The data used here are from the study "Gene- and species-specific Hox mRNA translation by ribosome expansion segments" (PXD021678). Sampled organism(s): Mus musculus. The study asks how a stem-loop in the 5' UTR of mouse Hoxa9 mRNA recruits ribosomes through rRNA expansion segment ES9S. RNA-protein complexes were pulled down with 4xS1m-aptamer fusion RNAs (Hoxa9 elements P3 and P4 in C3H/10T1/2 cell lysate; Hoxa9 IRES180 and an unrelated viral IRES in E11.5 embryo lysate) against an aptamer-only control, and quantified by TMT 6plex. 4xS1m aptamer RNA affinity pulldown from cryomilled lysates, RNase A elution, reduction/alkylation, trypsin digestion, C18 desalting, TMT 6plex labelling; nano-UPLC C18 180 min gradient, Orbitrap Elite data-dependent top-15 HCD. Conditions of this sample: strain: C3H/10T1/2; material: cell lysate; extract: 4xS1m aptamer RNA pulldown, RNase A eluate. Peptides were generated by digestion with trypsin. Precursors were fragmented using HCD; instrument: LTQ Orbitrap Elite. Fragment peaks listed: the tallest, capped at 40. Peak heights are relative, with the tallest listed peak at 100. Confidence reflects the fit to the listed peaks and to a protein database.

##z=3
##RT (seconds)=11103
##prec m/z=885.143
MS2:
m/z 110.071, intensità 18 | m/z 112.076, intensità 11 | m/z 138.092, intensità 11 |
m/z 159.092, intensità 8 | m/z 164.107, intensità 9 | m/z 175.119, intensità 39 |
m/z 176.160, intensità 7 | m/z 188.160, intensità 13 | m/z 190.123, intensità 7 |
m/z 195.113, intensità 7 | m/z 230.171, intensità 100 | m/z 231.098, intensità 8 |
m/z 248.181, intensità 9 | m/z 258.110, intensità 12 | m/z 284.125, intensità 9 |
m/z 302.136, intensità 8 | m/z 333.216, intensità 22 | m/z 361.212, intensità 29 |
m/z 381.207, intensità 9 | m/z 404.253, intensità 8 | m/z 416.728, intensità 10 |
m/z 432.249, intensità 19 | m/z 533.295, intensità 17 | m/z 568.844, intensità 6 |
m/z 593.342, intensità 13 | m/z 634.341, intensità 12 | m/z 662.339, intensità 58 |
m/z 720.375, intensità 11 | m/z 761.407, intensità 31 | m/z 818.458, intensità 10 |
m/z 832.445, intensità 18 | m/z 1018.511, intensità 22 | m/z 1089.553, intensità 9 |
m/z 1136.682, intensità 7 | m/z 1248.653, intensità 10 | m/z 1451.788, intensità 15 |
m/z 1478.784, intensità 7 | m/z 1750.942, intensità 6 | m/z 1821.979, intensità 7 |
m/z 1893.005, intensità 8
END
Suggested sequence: (tmt)-MATEVAADALGEEWK(tmt)GYVVR
Est. probability: 0.99
Could also be: nothing close
PTMs: a TMT 6/10/11-plex tag on the N-terminus and a TMT 6/10/11-plex tag on K15
Formula: C113[13C]8H191N27[15N]2O35S
Share of listed intensity explained: 78%
Cleavages seen: 13 of 19
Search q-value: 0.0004
Order taken from the database: G11-E13, W14-K15, G16-V19
Labelled peaks: 175.119 y1, 593.342 y5, 1136.682 y7, 568.844 y7++, 1451.788 y10, 818.458 y12++, 1750.942 y13, 1821.979 y14, 1893.005 y15, 361.212 b1, 432.249 b2, 533.295 b3, 662.339 b4, 761.407 b5, 832.445 b6, 1018.511 b8, 1089.553 b9, 333.216 a1, 404.253 a2, 634.341 a4, 231.098 internal TE, 258.110 internal AAD, 284.125 internal ATE-H2O, 302.136 internal ATE, 159.092 imm. W, 230.171 whole tag